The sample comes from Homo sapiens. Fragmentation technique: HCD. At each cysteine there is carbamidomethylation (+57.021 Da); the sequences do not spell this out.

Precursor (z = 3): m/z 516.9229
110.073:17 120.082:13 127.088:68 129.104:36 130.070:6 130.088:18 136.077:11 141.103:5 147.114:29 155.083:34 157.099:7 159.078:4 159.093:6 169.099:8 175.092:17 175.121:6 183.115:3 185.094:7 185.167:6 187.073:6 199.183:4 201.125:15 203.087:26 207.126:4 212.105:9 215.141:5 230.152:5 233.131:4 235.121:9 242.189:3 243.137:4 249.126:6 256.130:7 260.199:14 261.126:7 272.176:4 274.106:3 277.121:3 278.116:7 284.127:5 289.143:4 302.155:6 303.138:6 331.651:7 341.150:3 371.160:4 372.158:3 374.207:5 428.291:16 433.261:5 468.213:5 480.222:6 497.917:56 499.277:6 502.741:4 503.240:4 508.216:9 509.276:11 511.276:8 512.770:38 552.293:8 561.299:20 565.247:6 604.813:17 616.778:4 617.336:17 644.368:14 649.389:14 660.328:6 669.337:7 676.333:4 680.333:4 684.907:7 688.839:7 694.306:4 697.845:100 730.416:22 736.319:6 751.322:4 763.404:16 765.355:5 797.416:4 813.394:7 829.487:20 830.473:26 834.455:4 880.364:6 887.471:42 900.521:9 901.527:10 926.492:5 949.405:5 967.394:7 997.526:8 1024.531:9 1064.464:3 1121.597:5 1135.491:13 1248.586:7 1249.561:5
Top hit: GPGESPHGWESPALK
How sure: 99%
Modified residues: none
Molecular formula: C69H101N19O22
Theoretical neutral mass: 1547.7369 Da
Intensity explained: 58%
Species: Homo sapiens
Order taken from the database: G8-W9, E10-S11, P12-A13
Matched peaks: 110.073 is imm(H) | 127.088 is a2 | 129.104 is y1-H2O | 130.088 is y1-NH3 | 141.103 is internal PA-CO | 147.114 is y1 | 155.083 is b2 | 157.099 is internal SP-CO | 159.078 is internal GE-CO | 159.093 is imm(W) | 169.099 is internal PA | 185.094 is internal SP | 187.073 is internal GE | 207.126 is internal PH-CO | 212.105 is b3 | 235.121 is internal PH | 242.189 is y2-H2O | 256.130 is internal SPA | 260.199 is y2 | 274.106 is internal GES | 284.127 is internal PGE | 331.651 is b7 2+ | 341.150 is b4 | 371.160 is internal PGES | 428.291 is y4 | 468.213 is internal PGESP | 497.917 is y14 3+ | 512.770 is y9 2+ | 552.293 is y10-H2O 2+ | 561.299 is y10 2+ | 604.813 is y11 2+ | 644.368 is y6 | 660.328 is y12-H2O 2+ | 669.337 is y12 2+ | 688.839 is y13-H2O 2+ | 694.306 is internal PHGWES | 697.845 is y13 2+ | 887.471 is y8 | 1024.531 is y9